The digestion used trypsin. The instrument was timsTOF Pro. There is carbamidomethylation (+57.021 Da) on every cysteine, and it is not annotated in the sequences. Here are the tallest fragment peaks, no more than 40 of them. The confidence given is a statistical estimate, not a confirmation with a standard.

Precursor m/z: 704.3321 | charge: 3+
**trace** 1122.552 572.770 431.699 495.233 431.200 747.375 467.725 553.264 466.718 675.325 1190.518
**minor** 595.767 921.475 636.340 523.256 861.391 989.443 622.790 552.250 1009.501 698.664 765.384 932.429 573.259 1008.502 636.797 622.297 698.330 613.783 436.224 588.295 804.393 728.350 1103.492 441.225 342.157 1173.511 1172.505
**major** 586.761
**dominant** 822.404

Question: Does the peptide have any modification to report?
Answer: No modification to report.

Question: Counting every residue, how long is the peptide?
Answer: It has 21 residues.

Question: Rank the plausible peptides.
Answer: {"FGHVFSADAGNSVGEISGMTK": "99%"}

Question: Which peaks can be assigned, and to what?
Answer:
ion	m/z
b3	342.157
b8^2+	431.200
y4	436.224
b4	441.225
b9^2+	466.718
b10^2+	495.233
y5	523.256
b11^2+	552.250
y11-NH3^2+	553.264
b12-H2O^2+	586.761
b5	588.295
b12^2+	595.767
y6	636.340
b6	675.325
prec-H2O^3+	698.330
prec-NH3^3+	698.664
b7-H2O	728.350
y7-H2O	747.375
y7	765.384
y8-H2O	804.393
y8	822.404
b8	861.391
y9	921.475
b9	932.429
b10	989.443
y10	1008.502
b11	1103.492
y11	1122.552
b12-H2O	1172.505
b12-H2O 13C	1173.511
b12	1190.518

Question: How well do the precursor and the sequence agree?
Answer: The error is -2.1 ppm relative to the theoretical m/z of 704.3336.

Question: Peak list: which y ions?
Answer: y4, y5, y6, y7, y8, y9, y10 and y11.

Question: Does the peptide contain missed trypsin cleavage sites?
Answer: The peptide contains none.

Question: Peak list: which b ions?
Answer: b3, b4, b5, b6, b8, b9, b10, b11 and b12.